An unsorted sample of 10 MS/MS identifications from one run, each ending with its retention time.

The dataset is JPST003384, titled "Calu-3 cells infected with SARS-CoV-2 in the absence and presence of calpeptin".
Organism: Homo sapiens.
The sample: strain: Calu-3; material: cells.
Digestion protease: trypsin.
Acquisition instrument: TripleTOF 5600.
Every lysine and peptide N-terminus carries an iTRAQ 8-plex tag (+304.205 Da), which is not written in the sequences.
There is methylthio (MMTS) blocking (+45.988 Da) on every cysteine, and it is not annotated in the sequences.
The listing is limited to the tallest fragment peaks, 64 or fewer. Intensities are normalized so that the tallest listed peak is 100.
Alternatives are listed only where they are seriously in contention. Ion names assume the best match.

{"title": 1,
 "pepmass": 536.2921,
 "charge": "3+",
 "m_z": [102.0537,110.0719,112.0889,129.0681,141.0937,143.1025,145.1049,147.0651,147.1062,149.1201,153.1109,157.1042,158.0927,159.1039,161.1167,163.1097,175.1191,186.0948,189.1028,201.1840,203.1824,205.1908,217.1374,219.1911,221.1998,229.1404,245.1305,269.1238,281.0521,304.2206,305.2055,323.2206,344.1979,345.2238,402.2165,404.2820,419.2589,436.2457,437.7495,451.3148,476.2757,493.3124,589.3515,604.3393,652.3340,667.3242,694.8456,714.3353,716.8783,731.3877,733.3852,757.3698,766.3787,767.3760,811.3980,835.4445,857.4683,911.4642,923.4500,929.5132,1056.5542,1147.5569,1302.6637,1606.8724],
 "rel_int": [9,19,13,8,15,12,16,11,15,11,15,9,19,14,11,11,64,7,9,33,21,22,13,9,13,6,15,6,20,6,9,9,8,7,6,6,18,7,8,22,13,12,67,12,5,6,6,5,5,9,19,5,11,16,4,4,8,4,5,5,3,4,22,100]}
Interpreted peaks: 102.05 Imm-E, 158.09 y1-NH3, 175.12 y1, 344.20 PFV internal, 345.22 y3, 419.26 b2, 437.75 y7^2+, 476.28 b3, 589.35 y5, 604.34 b4, 716.88 b11^2+, 733.39 b5, 857.47 y7-NH3, 1606.87 precursor
Proposed peptide: GGGQEERPFVAR
Certainty: 0.99
Recorded at 25.9 min

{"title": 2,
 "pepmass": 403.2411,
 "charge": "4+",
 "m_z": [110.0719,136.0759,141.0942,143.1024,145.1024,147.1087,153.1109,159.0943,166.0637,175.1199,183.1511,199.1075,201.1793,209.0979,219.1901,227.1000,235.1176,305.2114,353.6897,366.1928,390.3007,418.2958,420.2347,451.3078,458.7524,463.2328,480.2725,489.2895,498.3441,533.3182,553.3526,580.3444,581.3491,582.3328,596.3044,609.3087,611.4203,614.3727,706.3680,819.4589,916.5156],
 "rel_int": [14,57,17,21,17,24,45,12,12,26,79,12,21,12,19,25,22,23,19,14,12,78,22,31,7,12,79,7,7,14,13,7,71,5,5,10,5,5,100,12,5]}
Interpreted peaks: 110.07 Imm-H, 136.08 Imm-Y, 175.12 y1, 353.69 y6^2+, 366.19 y3-NH3, 390.30 a1, 418.30 b1, 458.75 y8^2+, 463.23 y4-NH3, 480.27 y4, 581.35 b2, 609.31 y5, 706.37 y6, 819.46 y7, 916.52 y8
Proposed peptide: IYIPLPEPHAR
Certainty: 0.99
Recorded at 43.3 min

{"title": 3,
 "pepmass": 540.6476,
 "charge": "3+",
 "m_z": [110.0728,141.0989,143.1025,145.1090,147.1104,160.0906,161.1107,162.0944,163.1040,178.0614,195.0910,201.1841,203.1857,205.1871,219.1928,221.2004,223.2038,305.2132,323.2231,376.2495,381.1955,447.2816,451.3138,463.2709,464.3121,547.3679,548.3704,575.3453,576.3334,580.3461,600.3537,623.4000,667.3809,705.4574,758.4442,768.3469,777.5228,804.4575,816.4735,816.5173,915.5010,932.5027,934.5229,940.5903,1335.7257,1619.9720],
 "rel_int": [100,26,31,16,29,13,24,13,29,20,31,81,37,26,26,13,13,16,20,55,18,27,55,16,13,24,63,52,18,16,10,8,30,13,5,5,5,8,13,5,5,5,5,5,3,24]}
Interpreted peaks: 110.07 Imm-H, 376.25 b1, 447.28 b2, 451.31 y1, 575.35 b3, 580.35 y2, 667.38 y3, 804.46 y4, 816.47 b5, 915.50 y5-NH3, 932.50 y5
Proposed peptide: AAQLQHSEK
Certainty: 0.99
Recorded at 24.4 min

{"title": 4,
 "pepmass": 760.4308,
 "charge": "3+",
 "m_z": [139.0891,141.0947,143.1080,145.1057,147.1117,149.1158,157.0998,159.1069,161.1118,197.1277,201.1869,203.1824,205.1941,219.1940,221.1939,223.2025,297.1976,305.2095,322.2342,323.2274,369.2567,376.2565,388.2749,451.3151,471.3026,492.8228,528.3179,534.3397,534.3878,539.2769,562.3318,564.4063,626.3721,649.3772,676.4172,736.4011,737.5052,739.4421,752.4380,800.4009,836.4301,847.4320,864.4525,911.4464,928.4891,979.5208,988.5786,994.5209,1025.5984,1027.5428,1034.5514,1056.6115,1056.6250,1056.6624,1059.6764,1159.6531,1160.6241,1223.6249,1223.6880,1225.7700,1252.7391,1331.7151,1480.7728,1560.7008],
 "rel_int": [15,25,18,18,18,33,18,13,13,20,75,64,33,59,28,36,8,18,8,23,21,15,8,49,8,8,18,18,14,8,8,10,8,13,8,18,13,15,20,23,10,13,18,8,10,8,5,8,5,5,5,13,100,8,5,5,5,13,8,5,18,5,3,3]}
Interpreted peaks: 305.21 whole tag, 369.26 b1^2+, 451.32 y1, 471.30 b3^2+, 649.38 y3-CH4SO, 676.42 b7^2+, 737.51 b1, 800.40 y4, 911.45 y5-NH3, 928.49 y5, 1027.54 y6, 1056.63 b4, 1159.65 y8-CH4SO, 1252.74 b6
Proposed peptide: KFGDPVVQSDM[Oxidation]K
Certainty: 0.99
Recorded at 33.2 min

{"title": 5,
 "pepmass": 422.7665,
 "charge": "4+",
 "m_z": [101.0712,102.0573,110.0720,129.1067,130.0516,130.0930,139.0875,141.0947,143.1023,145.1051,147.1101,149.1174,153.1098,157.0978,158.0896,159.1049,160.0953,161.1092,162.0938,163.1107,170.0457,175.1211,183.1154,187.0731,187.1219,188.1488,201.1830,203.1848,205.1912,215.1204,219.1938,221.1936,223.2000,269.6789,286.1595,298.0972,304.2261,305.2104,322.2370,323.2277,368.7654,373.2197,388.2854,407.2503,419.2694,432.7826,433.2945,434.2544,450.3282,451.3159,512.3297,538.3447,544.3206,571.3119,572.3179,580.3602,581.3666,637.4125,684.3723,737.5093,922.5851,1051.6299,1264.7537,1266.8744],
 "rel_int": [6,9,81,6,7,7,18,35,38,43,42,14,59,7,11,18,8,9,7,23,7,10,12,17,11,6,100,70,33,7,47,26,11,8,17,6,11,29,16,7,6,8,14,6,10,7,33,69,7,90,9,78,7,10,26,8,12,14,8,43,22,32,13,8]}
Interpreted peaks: 101.07 Imm-Q, 269.68 y2^2+, 305.21 whole tag, 433.29 b2^2+, 451.32 y1, 538.34 y2, 637.41 y3, 737.51 b1, 922.59 b3, 1051.63 b4
Proposed peptide: KQGEVSK
Certainty: 0.99
Recorded at 23.5 min

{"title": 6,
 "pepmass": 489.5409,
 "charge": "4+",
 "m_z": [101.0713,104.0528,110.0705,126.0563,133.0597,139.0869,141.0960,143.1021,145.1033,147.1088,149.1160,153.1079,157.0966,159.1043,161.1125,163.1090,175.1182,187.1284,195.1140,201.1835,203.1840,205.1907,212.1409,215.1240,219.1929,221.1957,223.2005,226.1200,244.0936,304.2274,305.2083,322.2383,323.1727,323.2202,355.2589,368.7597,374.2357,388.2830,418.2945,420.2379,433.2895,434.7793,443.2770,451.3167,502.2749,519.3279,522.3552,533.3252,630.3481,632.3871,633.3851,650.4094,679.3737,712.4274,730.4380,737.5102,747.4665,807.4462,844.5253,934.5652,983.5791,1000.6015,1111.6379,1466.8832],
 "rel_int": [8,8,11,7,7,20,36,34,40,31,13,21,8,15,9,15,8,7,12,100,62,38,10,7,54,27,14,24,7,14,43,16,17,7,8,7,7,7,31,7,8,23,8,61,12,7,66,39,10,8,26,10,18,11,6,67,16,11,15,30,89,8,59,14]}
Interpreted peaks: 101.07 Imm-Q, 104.05 Imm-M, 323.17 QPP internal, 374.24 y4^2+, 434.78 b2^2+, 451.32 y1, 522.36 y2, 633.39 y3-NH3, 650.41 y3, 730.44 y4-NH3, 737.51 b1, 747.47 y4, 844.53 y5, 983.58 b3, 1111.64 b4
Proposed peptide: KMDQPPQAK
Certainty: 0.99
Recorded at 26.7 min

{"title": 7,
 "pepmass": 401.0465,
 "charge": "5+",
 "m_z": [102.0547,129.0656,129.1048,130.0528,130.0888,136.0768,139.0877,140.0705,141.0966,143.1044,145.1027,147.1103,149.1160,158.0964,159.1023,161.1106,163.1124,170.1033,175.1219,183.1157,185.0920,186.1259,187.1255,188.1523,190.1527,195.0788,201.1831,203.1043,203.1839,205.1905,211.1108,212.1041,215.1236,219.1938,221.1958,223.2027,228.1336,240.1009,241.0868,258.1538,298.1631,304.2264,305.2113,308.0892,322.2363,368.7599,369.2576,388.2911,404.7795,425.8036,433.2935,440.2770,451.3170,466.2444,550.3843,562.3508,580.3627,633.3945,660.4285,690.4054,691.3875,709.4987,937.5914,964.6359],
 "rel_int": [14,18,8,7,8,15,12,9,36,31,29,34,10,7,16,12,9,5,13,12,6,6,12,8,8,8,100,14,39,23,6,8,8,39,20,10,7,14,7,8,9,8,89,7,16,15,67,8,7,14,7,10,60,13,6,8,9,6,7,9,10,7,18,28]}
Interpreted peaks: 102.05 Imm-E, 305.21 whole tag, 369.26 b1^2+, 425.80 b2^2+, 451.32 y1, 562.35 y2-H2O, 580.36 y2, 690.41 y3-H2O, 691.39 y3-NH3, 964.64 b3
Proposed peptide: KLNVTEQEK
Certainty: 0.98
Recorded at 29.9 min

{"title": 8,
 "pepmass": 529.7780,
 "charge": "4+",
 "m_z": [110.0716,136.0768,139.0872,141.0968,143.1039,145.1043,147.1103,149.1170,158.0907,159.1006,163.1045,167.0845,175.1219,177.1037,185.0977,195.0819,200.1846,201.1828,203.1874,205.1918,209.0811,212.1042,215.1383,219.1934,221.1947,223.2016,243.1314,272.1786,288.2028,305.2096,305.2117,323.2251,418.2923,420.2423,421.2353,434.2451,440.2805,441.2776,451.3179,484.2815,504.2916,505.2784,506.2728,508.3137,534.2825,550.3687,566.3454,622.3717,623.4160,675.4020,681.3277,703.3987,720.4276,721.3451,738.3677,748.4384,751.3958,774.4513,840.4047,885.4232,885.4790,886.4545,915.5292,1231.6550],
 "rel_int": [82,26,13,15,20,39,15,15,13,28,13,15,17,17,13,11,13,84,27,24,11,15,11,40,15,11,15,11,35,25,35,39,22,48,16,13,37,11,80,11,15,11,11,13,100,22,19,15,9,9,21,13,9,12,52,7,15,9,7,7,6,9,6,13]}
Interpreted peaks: 110.07 Imm-H, 305.21 whole tag, 420.24 b1, 451.32 y1, 534.28 b2, 566.35 y2, 703.40 y3, 721.35 b4-NH3, 738.37 b4, 840.40 y12-NH3^2+, 885.42 b5, 1231.66 y8
Proposed peptide: DNFGFIETANHDK
Certainty: 0.99
Recorded at 38.7 min

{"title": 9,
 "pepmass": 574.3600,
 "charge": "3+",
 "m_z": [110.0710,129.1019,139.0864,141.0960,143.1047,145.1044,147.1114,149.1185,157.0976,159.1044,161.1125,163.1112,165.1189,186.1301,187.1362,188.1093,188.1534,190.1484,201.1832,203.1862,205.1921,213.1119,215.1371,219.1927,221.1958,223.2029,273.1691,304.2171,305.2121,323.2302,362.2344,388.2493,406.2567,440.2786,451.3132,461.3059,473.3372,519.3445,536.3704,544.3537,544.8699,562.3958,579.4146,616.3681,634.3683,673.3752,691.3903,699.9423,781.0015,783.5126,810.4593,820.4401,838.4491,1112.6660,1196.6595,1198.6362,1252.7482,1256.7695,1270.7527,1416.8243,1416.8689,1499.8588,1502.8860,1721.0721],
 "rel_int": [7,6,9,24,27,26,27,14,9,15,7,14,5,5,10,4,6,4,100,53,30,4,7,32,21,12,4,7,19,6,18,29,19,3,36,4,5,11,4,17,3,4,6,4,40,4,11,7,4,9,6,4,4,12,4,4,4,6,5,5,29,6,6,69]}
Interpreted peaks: 305.21 whole tag, 406.26 b1, 451.31 y1, 519.34 b2, 544.35 y4^2+, 616.37 b3-H2O, 634.37 b3, 673.38 b4-H2O, 691.39 b4, 810.46 a5, 820.44 b5-H2O, 838.45 b5, 1252.75 b6-H2O, 1270.75 b6
Proposed peptide: TLDGFKK
Certainty: 0.99
Recorded at 33.1 min

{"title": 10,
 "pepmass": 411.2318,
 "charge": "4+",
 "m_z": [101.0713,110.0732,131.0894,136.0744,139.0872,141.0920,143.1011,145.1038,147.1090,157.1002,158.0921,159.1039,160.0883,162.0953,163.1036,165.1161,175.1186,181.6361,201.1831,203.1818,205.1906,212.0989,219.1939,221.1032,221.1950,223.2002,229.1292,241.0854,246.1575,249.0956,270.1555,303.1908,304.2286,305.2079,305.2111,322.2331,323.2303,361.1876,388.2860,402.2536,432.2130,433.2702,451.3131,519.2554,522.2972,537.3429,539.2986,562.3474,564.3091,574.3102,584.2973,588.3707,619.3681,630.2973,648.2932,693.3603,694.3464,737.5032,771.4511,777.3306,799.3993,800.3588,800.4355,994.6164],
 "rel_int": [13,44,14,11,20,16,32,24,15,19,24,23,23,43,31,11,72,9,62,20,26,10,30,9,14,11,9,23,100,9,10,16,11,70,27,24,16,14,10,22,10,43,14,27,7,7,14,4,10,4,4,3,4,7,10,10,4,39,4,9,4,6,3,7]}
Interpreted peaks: 101.07 Imm-Q, 158.09 y1-NH3, 175.12 y1, 229.13 y2-NH3, 246.16 y2, 305.21 whole tag, 361.19 y3, 432.21 y4, 519.26 y5, 648.29 y6, 737.50 b1, 777.33 y7, 994.62 b3
Proposed peptide: KQEESADAR
Certainty: 0.99
Recorded at 20.2 min